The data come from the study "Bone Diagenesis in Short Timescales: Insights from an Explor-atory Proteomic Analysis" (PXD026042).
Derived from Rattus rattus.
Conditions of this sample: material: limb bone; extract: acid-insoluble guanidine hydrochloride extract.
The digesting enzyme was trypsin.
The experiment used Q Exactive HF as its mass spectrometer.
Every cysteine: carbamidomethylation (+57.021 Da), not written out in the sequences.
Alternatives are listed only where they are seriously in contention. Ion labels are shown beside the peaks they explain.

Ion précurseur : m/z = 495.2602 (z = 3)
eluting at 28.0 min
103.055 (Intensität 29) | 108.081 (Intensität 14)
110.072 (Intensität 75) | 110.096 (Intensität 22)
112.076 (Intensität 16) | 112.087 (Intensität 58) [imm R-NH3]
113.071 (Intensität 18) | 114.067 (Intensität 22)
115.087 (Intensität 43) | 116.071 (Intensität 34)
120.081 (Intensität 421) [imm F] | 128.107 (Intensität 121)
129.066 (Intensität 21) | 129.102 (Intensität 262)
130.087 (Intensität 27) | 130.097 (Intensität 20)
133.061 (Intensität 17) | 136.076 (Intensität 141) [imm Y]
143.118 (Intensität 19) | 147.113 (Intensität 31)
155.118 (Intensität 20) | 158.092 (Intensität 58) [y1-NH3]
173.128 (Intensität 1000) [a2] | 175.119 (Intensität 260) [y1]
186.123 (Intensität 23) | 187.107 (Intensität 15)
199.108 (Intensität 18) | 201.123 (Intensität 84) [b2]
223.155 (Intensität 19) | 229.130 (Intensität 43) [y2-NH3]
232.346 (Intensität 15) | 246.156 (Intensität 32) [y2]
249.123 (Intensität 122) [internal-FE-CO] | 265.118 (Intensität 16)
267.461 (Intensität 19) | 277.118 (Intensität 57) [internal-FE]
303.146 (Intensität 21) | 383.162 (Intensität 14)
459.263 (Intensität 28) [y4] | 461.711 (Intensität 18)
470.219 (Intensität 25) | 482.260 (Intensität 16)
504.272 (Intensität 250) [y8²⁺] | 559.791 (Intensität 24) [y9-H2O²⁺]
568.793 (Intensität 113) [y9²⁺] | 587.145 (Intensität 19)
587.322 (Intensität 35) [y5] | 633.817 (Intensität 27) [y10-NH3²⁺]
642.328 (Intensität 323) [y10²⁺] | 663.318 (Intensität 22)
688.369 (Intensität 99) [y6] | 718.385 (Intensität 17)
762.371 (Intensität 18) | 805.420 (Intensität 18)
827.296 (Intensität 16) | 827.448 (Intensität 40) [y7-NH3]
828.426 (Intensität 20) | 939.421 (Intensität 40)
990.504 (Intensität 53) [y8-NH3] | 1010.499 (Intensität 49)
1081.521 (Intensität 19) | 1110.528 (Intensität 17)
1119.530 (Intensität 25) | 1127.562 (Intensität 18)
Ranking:
#1 TVFEYRTQNVAR | 99%
Modifications: none; Molecular formula: C65H102N20O20; Precursor mass error: +0.6 ppm; Share of listed intensity explained: 71%; Cleavages seen: 8 of 11